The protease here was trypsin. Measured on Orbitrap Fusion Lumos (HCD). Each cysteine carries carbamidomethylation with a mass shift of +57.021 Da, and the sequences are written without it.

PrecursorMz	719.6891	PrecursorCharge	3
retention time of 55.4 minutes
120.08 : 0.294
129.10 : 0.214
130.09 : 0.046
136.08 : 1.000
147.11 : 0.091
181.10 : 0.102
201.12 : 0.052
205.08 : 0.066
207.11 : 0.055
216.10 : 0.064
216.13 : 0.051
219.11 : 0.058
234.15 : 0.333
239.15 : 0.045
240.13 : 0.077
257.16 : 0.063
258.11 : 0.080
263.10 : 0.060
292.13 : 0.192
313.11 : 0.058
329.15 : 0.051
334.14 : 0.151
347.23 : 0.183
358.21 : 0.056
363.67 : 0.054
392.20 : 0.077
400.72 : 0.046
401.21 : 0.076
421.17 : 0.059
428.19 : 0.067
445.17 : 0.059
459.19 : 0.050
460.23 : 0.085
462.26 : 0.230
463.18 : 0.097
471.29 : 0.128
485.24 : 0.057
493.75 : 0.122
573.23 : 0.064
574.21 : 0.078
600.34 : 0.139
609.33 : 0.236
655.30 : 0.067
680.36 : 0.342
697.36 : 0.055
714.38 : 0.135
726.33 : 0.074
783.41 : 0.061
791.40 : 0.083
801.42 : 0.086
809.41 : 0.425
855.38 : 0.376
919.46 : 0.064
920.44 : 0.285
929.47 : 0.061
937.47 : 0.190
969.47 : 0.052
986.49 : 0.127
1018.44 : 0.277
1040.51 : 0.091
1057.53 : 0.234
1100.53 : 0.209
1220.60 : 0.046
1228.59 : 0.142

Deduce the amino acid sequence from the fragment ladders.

The precursor appears at m/z 719.6891 with charge 3+; its neutral mass is 2156.045 Da.

y ladder, read from the C-terminal end, beginning with water plus a proton (19.018):
y1 147.11: +128.09 = K
y2 234.15: +87.04 = S
y3 347.23: +113.08 = L/I
y4 462.26: +115.03 = D
y5 609.33: +147.07 = F
y6 680.36: +71.03 = A
y7 809.41: +129.05 = E
y8 937.47: +128.06 = Q
y9 1100.53: +163.06 = Y
y 1228.59: +128.06 = possibly Q, or A + G (order not shown)
MH+ - last y ion: 928.46 = an open gap

b ladder as read from the N-terminus, with a proton (1.007) as the base:
b2 257.16: +256.15 = possibly K + Q (order not shown)
b3 358.21: +101.05 = T
b4 471.29: +113.08 = L/I
b5 600.34: +129.05 = E
b6 714.38: +114.04 = N
b7 801.42: +87.04 = S
b8 929.47: +128.05 = Q
b9 986.49: +57.02 = G
b10 1057.53: +71.04 = A
b11 1220.60: +163.07 = Y

These singly charged ions give only part of the sequence: {256.15}TLENSQGAYQEAFDLSK. Mass does not tell L from I, so L stands for either.

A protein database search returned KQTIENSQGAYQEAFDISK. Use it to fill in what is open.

256.15 = KQ (calculated 256.154)
The whole peptide comes to 2156.039 Da, against 2156.045 measured.

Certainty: almost certain
Peaks accounted for: 147.11 y1, 234.15 y2, 347.23 y3, 462.26 y4, 609.33 y5, 680.36 y6, 809.41 y7, 937.47 y8, 1100.53 y9, 1228.59 y11, 257.16 b2, 358.21 b3, 471.29 b4, 600.34 b5, 714.38 b6, 801.42 b7, 401.21 b7^2, 929.47 b8, 986.49 b9, 493.75 b9^2, 1057.53 b10, 1220.60 b11, 129.10 y1-H2O, 130.09 y1-NH3, 216.13 y2-H2O, 791.40 y7-H2O, 919.46 y8-H2O, 920.44 y8-NH3, 460.23 y8-H2O^2, 239.15 b2-H2O, 240.13 b2-NH3, 120.08 b2-H2O^2, 697.36 b6-NH3, 783.41 b7-H2O, 392.20 b7-H2O^2, 969.47 b9-NH3, 485.24 b9-NH3^2, 1040.51 b10-NH3, 201.12 int(IS), 216.10 int(SQ), 219.11 int(AF), 258.11 int(QE), 263.10 int(FD), 292.13 int(YQ), 329.15 int(QEA), 334.14 int(AFD), 421.17 int(YQE), 459.19 int(ENSQ), 463.18 int(EAFD), 136.08 immonium Y